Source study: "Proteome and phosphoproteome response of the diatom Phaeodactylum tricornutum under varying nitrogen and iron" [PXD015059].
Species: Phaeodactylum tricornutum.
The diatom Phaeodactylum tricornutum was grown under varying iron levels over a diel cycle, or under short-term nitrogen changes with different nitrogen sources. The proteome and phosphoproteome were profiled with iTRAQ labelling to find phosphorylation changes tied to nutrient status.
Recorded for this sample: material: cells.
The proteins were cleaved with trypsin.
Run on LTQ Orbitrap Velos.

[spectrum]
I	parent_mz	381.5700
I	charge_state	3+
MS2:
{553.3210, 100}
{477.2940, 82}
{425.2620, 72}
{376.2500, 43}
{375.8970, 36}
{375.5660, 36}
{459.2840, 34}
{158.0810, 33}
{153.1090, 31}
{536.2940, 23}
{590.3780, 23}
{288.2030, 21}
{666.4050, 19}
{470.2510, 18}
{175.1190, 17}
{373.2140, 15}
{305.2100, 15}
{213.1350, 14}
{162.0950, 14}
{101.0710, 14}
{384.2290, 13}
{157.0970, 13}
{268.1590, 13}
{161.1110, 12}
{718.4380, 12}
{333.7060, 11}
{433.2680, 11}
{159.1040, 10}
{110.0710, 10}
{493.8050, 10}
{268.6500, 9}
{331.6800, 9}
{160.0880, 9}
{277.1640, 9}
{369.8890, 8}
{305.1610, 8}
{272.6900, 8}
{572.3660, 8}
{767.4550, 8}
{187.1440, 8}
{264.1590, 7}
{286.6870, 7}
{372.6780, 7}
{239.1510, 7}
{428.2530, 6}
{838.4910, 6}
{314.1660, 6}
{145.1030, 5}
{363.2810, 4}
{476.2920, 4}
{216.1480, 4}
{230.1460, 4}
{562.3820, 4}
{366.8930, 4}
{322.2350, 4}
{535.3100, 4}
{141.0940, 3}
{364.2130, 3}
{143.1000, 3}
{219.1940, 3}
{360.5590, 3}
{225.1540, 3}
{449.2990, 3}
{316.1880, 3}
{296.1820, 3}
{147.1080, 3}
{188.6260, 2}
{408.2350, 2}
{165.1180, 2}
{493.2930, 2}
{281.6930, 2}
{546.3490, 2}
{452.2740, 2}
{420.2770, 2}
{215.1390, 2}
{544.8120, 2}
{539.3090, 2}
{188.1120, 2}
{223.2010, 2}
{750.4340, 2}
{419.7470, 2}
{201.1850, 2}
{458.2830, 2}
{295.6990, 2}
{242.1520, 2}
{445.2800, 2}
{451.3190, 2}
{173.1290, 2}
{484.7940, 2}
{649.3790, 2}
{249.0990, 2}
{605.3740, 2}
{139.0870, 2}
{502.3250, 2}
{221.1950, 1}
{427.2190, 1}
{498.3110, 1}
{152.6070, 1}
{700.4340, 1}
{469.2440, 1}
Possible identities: {"(itraq8)-ATIQHLR": 0.99}
Modifications: an iTRAQ 8-plex tag on the N-terminus
Elemental formula: C43[13C]7H87N16[15N]O13
Mass error: +0.6 ppm
Bonds covered: 6 of 6
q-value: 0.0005
Taxon: Phaeodactylum tricornutum
Measured neutral mass: 1141.688 Da
Stretches of unproven order: none
Peak assignments:
- y1 +R, 175.12
- y2 +L, 288.20
- y3 +H, 425.26
- y3²⁺, 213.14
- y4 +Q, 553.32
- y4²⁺, 277.16
- y5 +I, 666.41
- y5²⁺, 333.71
- y6 +T, 767.46
- y6²⁺, 384.23
- b1 +(itraq8)-A, 376.25
- b2 +T, 477.29
- b3 +I, 590.38
- b4 +Q, 718.44
- b5²⁺ +H, 428.25
- b6²⁺ +L, 484.79
- y3-NH3, 408.24
- y4-H2O, 535.31
- y4-NH3, 536.29
- y4-NH3²⁺, 268.65
- y5-NH3, 649.38
- b2-H2O, 459.28
- b3-H2O, 572.37
- b4-H2O, 700.43
- a2, 449.30
- a3, 562.38
- p-H2O³⁺, 375.57
- p-NH3³⁺, 375.90
- int TI-CO, 187.14
- int TI, 215.14
- int IQ, 242.15
- imm Q, 101.07
- imm H, 110.07
- tag ion, 305.21